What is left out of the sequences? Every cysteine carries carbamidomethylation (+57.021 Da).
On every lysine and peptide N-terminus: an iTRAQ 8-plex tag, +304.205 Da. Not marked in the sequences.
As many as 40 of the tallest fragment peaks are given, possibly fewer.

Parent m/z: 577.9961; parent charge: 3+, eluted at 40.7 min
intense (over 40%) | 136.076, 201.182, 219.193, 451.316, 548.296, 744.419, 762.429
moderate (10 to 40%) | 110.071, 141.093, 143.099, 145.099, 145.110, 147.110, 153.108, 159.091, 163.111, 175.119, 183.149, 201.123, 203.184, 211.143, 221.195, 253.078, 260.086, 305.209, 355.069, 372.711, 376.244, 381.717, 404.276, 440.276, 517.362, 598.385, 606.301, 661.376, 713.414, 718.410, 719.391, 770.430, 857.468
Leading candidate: AGDLTLSGDFK
Confidence: 0.99
Elemental formula: C63[13C]14H126N18[15N]2O24 | Calculated mass: 1730.9664 Da | Explained intensity: 46% | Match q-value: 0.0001 | From protein: Torso-like protein (C7M84_011018, A0A423T2K5) | Protein positions: 198-208 | Residues the ladder does not order: G2-D3
Explained peaks:
int LS: 201.123
int SGD: 260.086
cleaved tag: 305.209
b1: 376.244
y1: 451.316
b3: 548.296
y2: 598.385
b4: 661.376
y3: 713.414
b5-H2O: 744.419
b5: 762.429
y4: 770.430
y5: 857.468

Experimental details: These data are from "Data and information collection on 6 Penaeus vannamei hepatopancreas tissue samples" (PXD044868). Species: Penaeus vannamei. Experimental condition: material: hepatopancreas; treatment: white spot syndrome virus infection; time: 12 h post infection. The digest was prepared with trypsin. Analysis was carried out on Q Exactive HF.